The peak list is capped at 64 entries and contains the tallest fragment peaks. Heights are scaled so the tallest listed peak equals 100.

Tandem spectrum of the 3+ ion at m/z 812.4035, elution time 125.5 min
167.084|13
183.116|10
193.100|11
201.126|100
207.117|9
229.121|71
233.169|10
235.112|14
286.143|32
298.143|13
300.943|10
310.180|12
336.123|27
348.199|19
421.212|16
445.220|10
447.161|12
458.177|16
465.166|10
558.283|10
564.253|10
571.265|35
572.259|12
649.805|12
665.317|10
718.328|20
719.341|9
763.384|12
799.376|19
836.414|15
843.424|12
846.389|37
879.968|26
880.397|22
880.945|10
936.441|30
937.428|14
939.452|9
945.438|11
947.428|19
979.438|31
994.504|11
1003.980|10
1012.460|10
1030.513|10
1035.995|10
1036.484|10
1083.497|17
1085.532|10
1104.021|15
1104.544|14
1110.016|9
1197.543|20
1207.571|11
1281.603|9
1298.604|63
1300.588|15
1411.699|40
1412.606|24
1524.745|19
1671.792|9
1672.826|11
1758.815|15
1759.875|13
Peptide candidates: {"VEGYDISFLITNFHTEQMYK": "almost certain, 99%"}
Mods: none | Elemental formula: C112H163N25O34S | Explained intensity: 44% | Backbone bonds with an ion: 11 of 19 | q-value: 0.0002 | Measured neutral mass: 2434.189 Da
Marked peaks:
310.180 y2
799.376 y6
936.441 y7
1083.497 y8
1197.543 y9
1298.604 y10
649.805 y10(2+)
1411.699 y11
1524.745 y12
1671.792 y13
836.414 y13(2+)
1104.021 y18(2+)
229.121 b2
286.143 b3
201.126 a2
336.123 internal GYD
465.166 internal EGYD

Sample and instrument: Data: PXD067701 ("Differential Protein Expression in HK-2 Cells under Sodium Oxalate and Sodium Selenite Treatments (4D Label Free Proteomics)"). Species of origin: Homo sapiens. Experimental condition: strain: HK-2; material: cells. Protease used: trypsin. Instrument and fragmentation method: Q Exactive, HCD.